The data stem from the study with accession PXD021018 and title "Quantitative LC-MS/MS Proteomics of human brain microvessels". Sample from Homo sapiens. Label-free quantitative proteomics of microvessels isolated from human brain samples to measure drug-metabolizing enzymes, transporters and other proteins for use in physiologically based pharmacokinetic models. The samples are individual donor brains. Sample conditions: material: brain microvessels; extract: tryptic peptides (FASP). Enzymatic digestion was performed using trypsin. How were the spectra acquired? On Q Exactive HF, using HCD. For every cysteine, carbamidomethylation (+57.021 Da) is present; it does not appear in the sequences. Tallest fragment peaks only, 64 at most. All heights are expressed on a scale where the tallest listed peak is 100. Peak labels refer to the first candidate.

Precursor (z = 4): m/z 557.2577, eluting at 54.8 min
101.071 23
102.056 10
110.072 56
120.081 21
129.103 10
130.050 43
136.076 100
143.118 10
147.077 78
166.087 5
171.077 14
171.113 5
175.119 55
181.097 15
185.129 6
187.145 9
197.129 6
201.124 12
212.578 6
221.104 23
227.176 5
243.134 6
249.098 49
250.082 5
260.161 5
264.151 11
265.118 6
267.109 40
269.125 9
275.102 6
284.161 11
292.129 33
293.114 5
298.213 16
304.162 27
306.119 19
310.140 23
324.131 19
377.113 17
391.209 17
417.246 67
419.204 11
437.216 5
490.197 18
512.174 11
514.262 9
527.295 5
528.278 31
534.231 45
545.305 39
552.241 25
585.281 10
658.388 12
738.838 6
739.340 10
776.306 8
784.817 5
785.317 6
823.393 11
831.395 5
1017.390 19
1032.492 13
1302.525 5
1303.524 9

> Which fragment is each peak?
- 175.12: y1 +R
- 304.16: y2 +E
- 417.25: y3 +L
- 545.31: y4 +Q
- 658.39: y5 +L
- 1032.49: y9
- 585.28: y10++ +H
- 738.84: y13++ +GSY
- 267.11: b2 +EH
- 324.13: b3 +G
- 437.22: b4 +I
- 552.24: b5 +D
- 784.82: b15++
- 527.30: y4-H2O
- 528.28: y4-NH3
- 264.15: y4-H2O++
- 249.10: b2-H2O
- 306.12: b3-H2O
- 419.20: b4-H2O
- 534.23: b5-H2O
- 102.06: a1
- 143.12: int(GI-CO)
- 171.11: int(GI)
- 243.13: int(LE)
- 101.07: imm(Q)
- 110.07: imm(H)
- 136.08: imm(Y)
- 739.34: y13++ 13C
- 785.32: b15++ 13C

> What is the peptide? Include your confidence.
EHGIDPTGSYHGDSDLQLER
Estimated probability: 99%
Alternative assignments: none close

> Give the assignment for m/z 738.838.
Ion y13++ is the peak at m/z 738.838: the last 13 residues (GSYHGDSDLQLER), charge 2+.

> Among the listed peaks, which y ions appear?
y1, y2, y3, y4, y5, y9, y10 and y13.

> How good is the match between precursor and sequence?
Calculation gives m/z 557.2569, hence an error of +1.4 ppm.